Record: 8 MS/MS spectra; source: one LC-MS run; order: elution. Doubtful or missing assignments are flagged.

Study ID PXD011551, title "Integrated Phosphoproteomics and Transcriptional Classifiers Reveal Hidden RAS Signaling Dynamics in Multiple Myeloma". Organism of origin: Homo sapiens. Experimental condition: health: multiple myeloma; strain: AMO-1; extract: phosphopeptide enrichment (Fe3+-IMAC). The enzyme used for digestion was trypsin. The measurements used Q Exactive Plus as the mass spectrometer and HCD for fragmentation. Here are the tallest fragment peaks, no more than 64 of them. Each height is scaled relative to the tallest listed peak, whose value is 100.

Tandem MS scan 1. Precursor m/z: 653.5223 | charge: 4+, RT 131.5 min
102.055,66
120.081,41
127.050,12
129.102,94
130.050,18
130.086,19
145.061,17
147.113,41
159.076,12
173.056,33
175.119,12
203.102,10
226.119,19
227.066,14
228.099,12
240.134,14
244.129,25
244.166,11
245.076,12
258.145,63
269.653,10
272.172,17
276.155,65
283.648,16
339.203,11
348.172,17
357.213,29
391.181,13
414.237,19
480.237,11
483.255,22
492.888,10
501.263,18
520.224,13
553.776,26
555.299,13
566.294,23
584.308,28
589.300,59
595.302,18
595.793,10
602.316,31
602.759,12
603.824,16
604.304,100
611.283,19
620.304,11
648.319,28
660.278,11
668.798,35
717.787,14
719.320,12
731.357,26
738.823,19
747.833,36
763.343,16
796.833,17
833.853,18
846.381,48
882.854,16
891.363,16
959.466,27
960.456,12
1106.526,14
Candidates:
  KDLGSTEDGDGTDDFLT(+79.97)DKEDEK with an M+1 precursor, probability 99%
Fragment assignments: 147.113 is y1, 276.155 is y2, 391.181 is y3, 520.224 is y4, 648.319 is y5, 763.343 is y6, 602.759 is y9++, 660.278 is y10++, 717.787 is y11++, 882.854 is y15++, 244.129 is b2, 357.213 is b3, 414.237 is b4, 501.263 is b5, 602.316 is b6, 731.357 is b7, 846.381 is b8, 833.853 is b16++, 129.102 is y1-H2O, 130.086 is y1-NH3, 258.145 is y2-H2O, 959.466 is y8-H3PO4, 480.237 is y8-H3PO4++, 1106.526 is y9-H3PO4, 553.776 is y9-H3PO4++, 611.283 is y10-H3PO4++, 668.798 is y11-H3PO4++, 719.320 is y12-H3PO4++, 747.833 is y13-H3PO4++, 891.363 is y16-H3PO4++, 226.119 is b2-H2O, 339.203 is b3-H2O, 483.255 is b5-H2O, 584.308 is b6-H2O, 127.050 is int. GS-H2O, 145.061 is int. GS, 159.076 is int. GT, 173.056 is int. DG, 227.066 is int. ED-H2O, 245.076 is int. ED, 102.055 is Imm-E, 120.081 is Imm-F

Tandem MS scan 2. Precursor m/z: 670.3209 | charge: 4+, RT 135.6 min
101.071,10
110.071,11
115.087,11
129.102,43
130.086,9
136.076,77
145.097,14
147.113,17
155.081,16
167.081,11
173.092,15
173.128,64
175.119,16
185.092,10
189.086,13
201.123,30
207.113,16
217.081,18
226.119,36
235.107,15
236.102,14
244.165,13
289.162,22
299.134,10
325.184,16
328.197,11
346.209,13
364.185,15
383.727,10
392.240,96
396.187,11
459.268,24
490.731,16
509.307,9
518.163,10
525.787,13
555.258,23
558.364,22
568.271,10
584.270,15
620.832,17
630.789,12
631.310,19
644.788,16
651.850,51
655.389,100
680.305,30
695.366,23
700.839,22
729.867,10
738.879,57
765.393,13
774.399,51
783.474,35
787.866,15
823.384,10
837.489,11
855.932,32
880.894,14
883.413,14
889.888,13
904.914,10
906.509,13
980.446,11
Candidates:
  TDSQSVRHS(+79.97)PIAPSS(+79.97)PSPQVLAQK with an M+1 precursor, probability 20%
  TDSQSVRHS(+79.97)PIAPSSPS(+79.97)PQVLAQK with an M+1 precursor, probability 20%
  TDSQSVRHS(+79.97)PIAPS(+79.97)SPSPQVLAQK with an M+1 precursor, probability 10%
  TDS(+79.97)QSVRHSPIAPSS(+79.97)PSPQVLAQK with an M+1 precursor, probability 10%
The fragments leave the site open.
Fragment assignments, assuming the first: 147.113 is y1, 346.209 is y3, 558.364 is y5, 783.474 is y7, 392.240 is y7++, 217.081 is b2, 644.788 is b11++, 680.305 is b12++, 129.102 is y1-H2O, 130.086 is y1-NH3, 328.197 is y3-H2O, 383.727 is y7-NH3++, 980.446 is b9-H3PO4, 490.731 is b9-H3PO4++, 189.086 is a2, 509.307 is int. PQVLA, 101.071 is Imm-Q, 110.071 is Imm-H

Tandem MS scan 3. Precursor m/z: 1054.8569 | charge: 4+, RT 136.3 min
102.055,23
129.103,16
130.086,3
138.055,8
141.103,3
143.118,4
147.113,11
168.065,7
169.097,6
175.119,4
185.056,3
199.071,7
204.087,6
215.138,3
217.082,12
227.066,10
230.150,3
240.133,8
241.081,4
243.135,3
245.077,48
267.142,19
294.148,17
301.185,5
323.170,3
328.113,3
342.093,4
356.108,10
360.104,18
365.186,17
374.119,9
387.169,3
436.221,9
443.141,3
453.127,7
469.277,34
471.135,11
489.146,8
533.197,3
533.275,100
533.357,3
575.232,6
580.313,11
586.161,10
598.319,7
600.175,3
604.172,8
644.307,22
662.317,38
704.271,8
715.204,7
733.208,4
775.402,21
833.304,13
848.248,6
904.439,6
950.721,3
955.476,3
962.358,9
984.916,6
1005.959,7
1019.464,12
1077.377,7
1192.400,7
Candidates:
  KEDSDEEEDDDS(+79.97)EEDEEDDEDEDEDEDEIEPAAM(+15.99)K with an M+1 precursor, probability 90%
Fragment assignments: 147.113 is y1, 294.148 is y2, 365.186 is y3, 436.221 is y4, 533.275 is y5, 267.142 is y5++, 662.317 is y6, 775.402 is y7, 904.439 is y8, 1019.464 is y9, 575.232 is b5, 704.271 is b6, 833.304 is b7, 962.358 is b8, 1077.377 is b9, 1192.400 is b10, 129.103 is y1-H2O, 130.086 is y1-NH3, 301.185 is y3-CH4SO, 469.277 is y5-CH4SO, 598.319 is y6-CH4SO, 644.307 is y6-H2O, 955.476 is y9-CH4SO, 240.133 is b2-H2O, 230.150 is a2, 141.103 is int. PA-CO, 169.097 is int. PA, 215.138 is int. EI-CO, 217.082 is int. ED-CO, 227.066 is int. ED-H2O, 243.135 is int. EI, 245.077 is int. ED, 342.093 is int. EDD-H2O, 356.108 is int. DEE-H2O, 360.104 is int. EDD, 374.119 is int. DEE, 387.169 is int. PAAM(+15.99), 489.146 is int. EEDD, 102.055 is Imm-E

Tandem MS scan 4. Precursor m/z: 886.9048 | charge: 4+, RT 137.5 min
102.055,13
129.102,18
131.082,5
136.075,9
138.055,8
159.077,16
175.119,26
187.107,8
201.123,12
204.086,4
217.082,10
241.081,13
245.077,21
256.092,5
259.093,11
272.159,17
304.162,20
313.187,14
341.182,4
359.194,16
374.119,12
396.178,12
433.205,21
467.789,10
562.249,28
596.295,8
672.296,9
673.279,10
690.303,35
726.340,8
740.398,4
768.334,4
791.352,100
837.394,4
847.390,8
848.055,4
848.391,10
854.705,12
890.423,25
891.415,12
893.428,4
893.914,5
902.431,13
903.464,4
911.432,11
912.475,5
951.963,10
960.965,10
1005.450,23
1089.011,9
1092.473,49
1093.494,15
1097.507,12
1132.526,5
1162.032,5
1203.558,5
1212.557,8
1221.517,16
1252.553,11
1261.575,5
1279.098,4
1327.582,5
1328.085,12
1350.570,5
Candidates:
  SALSPSKS(+79.97)PAKLNQSGTSVGTDEESDVTQEEER with an M+1 precursor, probability 50%
  SALSPSKSPAKLNQS(+79.97)GTSVGTDEESDVTQEEER with an M+1 precursor, probability 15%
  SALSPS(+79.97)KSPAKLNQSGTSVGTDEESDVTQEEER with an M+1 precursor, probability 10%
  SALSPSKSPAKLNQSGTS(+79.97)VGTDEESDVTQEEER with an M+1 precursor, probability 5%
The fragments leave the site open.
Fragment assignments, assuming the first: 175.119 is y1, 304.162 is y2, 433.205 is y3, 562.249 is y4, 690.303 is y5, 791.352 is y6, 396.178 is y6++, 890.423 is y7, 1005.450 is y8, 1092.473 is y9, 1221.517 is y10, 1350.570 is y11, 159.077 is b2, 272.159 is b3, 359.194 is b4, 911.432 is b18++, 960.965 is b19++, 1097.507 is b22++, 1162.032 is b23++, 1327.582 is b26++, 672.296 is y5-H2O, 673.279 is y5-NH3, 341.182 is b4-H2O, 740.398 is b8-H3PO4, 902.431 is b18-H2O++, 951.963 is b19-H2O++, 1089.011 is b22-NH3++, 1261.575 is b25-NH3++, 131.082 is a2, 187.107 is int. SV, 201.123 is int. LS, 217.082 is int. TD, 241.081 is int. EE-H2O, 245.077 is int. DE, 259.093 is int. EE, 313.187 is int. PSK, 374.119 is int. DEE, 102.055 is Imm-E, 1328.085 is b26++ isotope

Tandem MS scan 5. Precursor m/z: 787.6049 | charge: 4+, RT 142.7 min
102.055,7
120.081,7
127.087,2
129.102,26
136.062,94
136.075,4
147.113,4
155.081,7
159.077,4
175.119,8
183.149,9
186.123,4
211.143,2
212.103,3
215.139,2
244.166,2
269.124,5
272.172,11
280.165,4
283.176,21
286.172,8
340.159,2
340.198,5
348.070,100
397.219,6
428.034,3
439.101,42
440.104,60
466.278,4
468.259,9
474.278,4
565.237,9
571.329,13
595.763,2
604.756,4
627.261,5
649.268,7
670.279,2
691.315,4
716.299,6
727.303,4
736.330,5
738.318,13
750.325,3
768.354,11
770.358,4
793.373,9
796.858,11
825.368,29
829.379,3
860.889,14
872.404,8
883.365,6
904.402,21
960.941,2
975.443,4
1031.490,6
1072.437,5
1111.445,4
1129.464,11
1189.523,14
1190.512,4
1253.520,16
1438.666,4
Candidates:
  RES(+79.97)LTSFGNGPLSAGGPGKPGGGGGGSGSSSM(+15.99)SR with an M+1 precursor, probability 85%
Fragment assignments: 175.119 is y1, 670.279 is y6, 727.303 is y7, 1253.520 is y15, 627.261 is y15++, 691.315 is y16++, 768.354 is y18++, 796.858 is y19++, 825.368 is y20++, 860.889 is y21++, 904.402 is y22++, 960.941 is y23++, 1072.437 is b9, 1129.464 is b10, 565.237 is b10++, 1189.523 is y15-CH4SO, 793.373 is y20-CH4SO++, 872.404 is y22-CH4SO++, 269.124 is b2-NH3, 468.259 is b4-H3PO4, 649.268 is b5-H2O, 883.365 is b7-H2O, 1031.490 is b10-H3PO4, 1111.445 is b10-H2O, 604.756 is b11-H2O++, 212.103 is int. GGP, 283.176 is int. PGK, 340.198 is int. GPGK, 102.055 is Imm-E, 120.081 is Imm-F

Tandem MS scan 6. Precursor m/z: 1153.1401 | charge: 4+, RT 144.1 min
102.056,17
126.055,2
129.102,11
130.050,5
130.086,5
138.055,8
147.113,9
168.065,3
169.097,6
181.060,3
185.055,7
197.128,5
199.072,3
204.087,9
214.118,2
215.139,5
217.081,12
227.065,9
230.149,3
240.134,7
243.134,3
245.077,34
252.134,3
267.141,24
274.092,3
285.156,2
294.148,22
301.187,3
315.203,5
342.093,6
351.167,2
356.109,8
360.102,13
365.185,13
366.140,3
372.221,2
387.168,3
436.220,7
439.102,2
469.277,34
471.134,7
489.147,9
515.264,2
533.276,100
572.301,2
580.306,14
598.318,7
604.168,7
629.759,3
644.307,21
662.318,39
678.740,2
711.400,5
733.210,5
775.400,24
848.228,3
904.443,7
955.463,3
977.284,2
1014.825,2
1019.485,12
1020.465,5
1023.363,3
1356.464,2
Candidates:
  N(+0.98)AKKEDS(+79.97)DEEEDDDS(+79.97)EEDEEDDEDEDEDEDEIEPAAM(+15.99)K, probability 90%
Fragment assignments: 147.113 is y1, 294.148 is y2, 365.185 is y3, 436.220 is y4, 533.276 is y5, 267.141 is y5++, 662.318 is y6, 775.400 is y7, 904.443 is y8, 1019.485 is y9, 572.301 is b5, 1356.464 is b11, 678.740 is b11++, 129.102 is y1-H2O, 130.086 is y1-NH3, 230.149 is y2-CH4SO, 301.187 is y3-CH4SO, 372.221 is y4-CH4SO, 469.277 is y5-CH4SO, 598.318 is y6-CH4SO, 644.307 is y6-H2O, 711.400 is y7-CH4SO, 629.759 is b11-H3PO4++, 1014.825 is b17-H3PO4++, 169.097 is int. PA, 215.139 is int. EI-CO, 217.081 is int. ED-CO, 227.065 is int. ED-H2O, 240.134 is int. PAA, 243.134 is int. EI, 245.077 is int. ED, 342.093 is int. EDD-H2O, 360.102 is int. EDD, 387.168 is int. PAAM(+15.99), 489.147 is int. EEDD, 102.056 is Imm-E

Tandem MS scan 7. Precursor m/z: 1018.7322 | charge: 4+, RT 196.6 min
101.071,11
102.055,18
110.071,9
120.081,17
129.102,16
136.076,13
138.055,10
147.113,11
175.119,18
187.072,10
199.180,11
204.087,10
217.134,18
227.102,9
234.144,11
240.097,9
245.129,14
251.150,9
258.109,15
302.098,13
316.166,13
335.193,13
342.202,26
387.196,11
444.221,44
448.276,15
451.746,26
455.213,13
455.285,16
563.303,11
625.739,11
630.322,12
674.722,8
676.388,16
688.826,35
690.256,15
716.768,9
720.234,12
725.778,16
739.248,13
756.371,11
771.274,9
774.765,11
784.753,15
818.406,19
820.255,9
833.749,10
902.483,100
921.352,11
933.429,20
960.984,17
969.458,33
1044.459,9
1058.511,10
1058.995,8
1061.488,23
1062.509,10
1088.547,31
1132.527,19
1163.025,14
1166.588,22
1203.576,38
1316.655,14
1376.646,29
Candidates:
  ILDILGETC(+57.02)KS(+79.97)EPVKEESSELEQPFAQDTSSVGPDR with an M+1 precursor, probability 30%
  ILDILGET(+79.97)C(+57.02)KSEPVKEESSELEQPFAQDTSSVGPDR with an M+1 precursor, probability 25%
  ILDILGETC(+57.02)KSEPVKEES(+79.97)SELEQPFAQDTSSVGPDR with an M+1 precursor, probability 20%
  ILDILGETC(+57.02)KSEPVKEESS(+79.97)ELEQPFAQDTSSVGPDR with an M+1 precursor, probability 10%
The fragments leave the site open.
Fragment assignments, assuming the first: 175.119 is y1, 387.196 is y3, 444.221 is y4, 630.322 is y6, 818.406 is y8, 933.429 is y9, 1061.488 is y10, 1132.527 is y11, 1376.646 is y13, 688.826 is y13++, 342.202 is b3, 455.285 is b4, 1163.025 is b20++, 1044.459 is y10-NH3, 563.303 is b10-H2O++, 199.180 is a2, 316.166 is int. PFA, 101.071 is Imm-Q, 102.055 is Imm-E, 120.081 is Imm-F

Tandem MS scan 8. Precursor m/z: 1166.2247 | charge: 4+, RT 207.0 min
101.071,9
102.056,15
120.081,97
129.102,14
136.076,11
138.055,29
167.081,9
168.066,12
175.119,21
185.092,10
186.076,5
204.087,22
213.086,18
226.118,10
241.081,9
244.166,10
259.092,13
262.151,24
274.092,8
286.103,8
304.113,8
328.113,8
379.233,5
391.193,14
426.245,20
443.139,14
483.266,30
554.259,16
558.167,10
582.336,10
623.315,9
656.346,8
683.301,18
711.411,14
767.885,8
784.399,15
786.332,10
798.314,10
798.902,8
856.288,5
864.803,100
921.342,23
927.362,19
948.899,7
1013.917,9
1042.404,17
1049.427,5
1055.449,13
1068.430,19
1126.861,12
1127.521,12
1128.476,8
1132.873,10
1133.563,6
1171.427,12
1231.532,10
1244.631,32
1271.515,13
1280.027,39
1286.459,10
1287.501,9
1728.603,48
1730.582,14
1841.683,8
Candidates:
  VPS(+79.97)ISTETEEEEVKEEETETSDLFLPDDDDEDEDEYESR with an M+2 precursor, probability 35%
  VPSIS(+79.97)TETEEEEVKEEETETSDLFLPDDDDEDEDEYESR with an M+2 precursor, probability 25%
  VPSISTET(+79.97)EEEEVKEEETETSDLFLPDDDDEDEDEYESR with an M+2 precursor, probability 10%
  VPSIST(+79.97)ETEEEEVKEEETETSDLFLPDDDDEDEDEYESR with an M+2 precursor, probability 10%
The fragments leave the site open.
Fragment assignments, assuming the first: 175.119 is y1, 262.151 is y2, 391.193 is y3, 554.259 is y4, 683.301 is y5, 798.314 is y6, 927.362 is y7, 1042.404 is y8, 1171.427 is y9, 1286.459 is y10, 1728.603 is y14, 864.803 is y14++, 1841.683 is y15, 921.342 is y15++, 948.899 is b16++, 1128.476 is b19++, 1280.027 is b22++, 856.288 is y14-NH3++, 379.233 is b4-H3PO4, 1055.449 is b18-NH3++, 1271.515 is b22-NH3++, 185.092 is int. PD-CO, 213.086 is int. PD, 241.081 is int. EE-H2O, 259.092 is int. EE, 286.103 is int. TSD-H2O, 304.113 is int. TSD, 328.113 is int. PDD, 443.139 is int. PDDD, 558.167 is int. PDDDD, 102.056 is Imm-E, 120.081 is Imm-F, 136.076 is Imm-Y